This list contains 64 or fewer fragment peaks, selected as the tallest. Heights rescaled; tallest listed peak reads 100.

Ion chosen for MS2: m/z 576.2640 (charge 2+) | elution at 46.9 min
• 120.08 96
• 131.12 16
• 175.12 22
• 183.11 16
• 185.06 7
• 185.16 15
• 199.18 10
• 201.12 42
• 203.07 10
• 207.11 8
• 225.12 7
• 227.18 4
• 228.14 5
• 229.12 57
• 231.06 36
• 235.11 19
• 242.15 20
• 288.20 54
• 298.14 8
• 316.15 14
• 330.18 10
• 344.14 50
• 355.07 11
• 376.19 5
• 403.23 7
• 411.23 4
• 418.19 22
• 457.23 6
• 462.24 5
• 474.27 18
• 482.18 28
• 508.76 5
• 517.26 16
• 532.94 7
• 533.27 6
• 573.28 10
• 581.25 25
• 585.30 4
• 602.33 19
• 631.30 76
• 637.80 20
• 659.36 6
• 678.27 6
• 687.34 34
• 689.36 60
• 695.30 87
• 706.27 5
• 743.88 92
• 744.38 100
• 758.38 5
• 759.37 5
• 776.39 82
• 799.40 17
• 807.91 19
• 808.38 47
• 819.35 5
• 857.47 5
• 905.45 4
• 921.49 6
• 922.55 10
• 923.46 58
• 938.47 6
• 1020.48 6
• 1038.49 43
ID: DDLLNVC[+57.0215]M[+15.9949]R
Est. probability: 0.99
Modified residues: carbamidomethylation on C7 and oxidation on M8
Formula: C45H78N14O17S2
Theoretical neutral mass: 1150.5111 Da
Precursor mass error: +2.1 ppm
Cleavages seen: 6 of 8
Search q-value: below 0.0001
Source protein: Tripartite motif-containing protein 29 (TRIM29, Q14134)
Position in protein: 414-422
Protein's organism: Homo sapiens
Precursor neutral mass: 1150.513 Da
Residues whose order the peaks leave open: C7-M8
Peak labels: y1 175.12 | a2 203.07 | b2 231.06 | a3 316.15 | b3 344.14 | y3-64 418.19 | b4 457.23 | y3 482.18 | y4-64 517.26 | y4 581.25 | y5-64 631.30 | y5-17 678.27 | y5 695.30 | y6-64 744.38 | y6 808.38 | y7-64 857.47

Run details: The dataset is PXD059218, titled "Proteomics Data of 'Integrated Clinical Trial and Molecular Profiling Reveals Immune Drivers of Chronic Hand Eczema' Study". The material is from Homo sapiens. Sample conditions: material: skin. The peptides come from proteins digested with trypsin. Run on Orbitrap Exploris 480, fragmented with HCD.